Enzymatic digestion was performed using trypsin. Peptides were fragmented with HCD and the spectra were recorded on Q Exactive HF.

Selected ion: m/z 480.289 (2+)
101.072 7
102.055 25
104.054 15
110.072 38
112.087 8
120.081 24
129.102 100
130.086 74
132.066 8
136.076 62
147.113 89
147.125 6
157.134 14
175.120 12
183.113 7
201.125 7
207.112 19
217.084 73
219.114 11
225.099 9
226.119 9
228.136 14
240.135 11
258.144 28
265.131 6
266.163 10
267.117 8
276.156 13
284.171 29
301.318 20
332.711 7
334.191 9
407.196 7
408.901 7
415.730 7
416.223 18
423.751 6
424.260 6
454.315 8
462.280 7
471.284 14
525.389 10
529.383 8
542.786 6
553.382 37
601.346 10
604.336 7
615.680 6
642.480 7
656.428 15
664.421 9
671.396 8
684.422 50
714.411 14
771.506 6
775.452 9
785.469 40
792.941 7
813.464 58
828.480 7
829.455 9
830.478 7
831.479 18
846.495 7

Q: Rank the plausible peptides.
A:
* LARLVMEK, probability 0.99

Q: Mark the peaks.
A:
129.10 → y1-H2O
147.11 → y1
130.09 → y1-NH3
813.46 → b7
684.42 → b6
785.47 → a7
553.38 → b5
258.14 → y2-H2O
102.06 → immonium E
656.43 → a6
104.05 → immonium M
157.13 → a2
471.28 → parent-H2O 2+
276.16 → y2
601.35 → y5-H2O
525.39 → a5
775.45 → y6
829.46 → y7-NH3
112.09 → immonium R-NH3
454.32 → b4
407.20 → y3
828.48 → y7-H2O
846.50 → y7
423.75 → y7 2+